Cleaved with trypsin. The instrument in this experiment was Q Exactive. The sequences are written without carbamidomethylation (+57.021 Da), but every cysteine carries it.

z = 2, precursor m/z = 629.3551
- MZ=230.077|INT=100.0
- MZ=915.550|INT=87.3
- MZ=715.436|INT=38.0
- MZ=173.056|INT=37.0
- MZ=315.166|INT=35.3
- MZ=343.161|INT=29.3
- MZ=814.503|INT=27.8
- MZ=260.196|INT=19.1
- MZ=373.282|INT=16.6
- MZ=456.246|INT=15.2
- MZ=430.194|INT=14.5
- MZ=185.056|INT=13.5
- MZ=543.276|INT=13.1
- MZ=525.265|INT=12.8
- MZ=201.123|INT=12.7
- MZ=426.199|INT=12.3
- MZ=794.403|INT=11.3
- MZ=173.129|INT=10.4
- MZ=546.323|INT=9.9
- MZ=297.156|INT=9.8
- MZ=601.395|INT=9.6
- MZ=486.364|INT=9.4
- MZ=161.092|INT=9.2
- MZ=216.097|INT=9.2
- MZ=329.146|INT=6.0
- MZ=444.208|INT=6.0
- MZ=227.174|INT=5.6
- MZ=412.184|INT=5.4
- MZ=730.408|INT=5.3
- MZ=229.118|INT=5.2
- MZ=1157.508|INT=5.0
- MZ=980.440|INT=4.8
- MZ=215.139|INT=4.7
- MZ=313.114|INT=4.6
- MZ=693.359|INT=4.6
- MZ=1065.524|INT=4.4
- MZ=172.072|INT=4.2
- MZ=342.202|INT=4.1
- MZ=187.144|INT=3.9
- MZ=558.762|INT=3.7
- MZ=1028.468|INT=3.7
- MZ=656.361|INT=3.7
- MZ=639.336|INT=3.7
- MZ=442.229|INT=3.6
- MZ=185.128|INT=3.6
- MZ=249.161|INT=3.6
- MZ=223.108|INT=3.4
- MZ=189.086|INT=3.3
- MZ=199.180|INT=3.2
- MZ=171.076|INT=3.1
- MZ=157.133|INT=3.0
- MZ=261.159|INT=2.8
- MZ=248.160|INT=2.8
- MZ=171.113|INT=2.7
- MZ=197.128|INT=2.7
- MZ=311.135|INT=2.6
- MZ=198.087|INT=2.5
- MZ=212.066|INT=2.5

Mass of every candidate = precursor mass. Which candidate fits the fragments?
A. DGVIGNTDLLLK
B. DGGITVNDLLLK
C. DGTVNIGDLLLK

Option B. Ion types: b and y; matched: 6 for A, 12 for B and 5 for C.

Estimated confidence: confident, 99%
Fragment matches: 171.113 -> internal GI, 173.056 -> b2, 173.129 -> internal TV-CO, 187.144 -> internal IT-CO, 197.128 -> internal IT-H2O, 199.180 -> internal LL-CO, 201.123 -> internal TV, 212.066 -> b3-H2O, 215.139 -> internal IT, 227.174 -> internal LL, 229.118 -> internal DL, 230.077 -> b3, 260.196 -> y2, 315.166 -> a4, 329.146 -> internal VND, 342.202 -> internal DLL, 343.161 -> b4, 373.282 -> y3, 426.199 -> b5-H2O, 430.194 -> internal TVND, 442.229 -> internal VNDL, 444.208 -> b5, 456.246 -> internal NDLL, 486.364 -> y4, 525.265 -> b6-H2O, 543.276 -> b6, 601.395 -> y5, 715.436 -> y6, 814.503 -> y7, 915.550 -> y8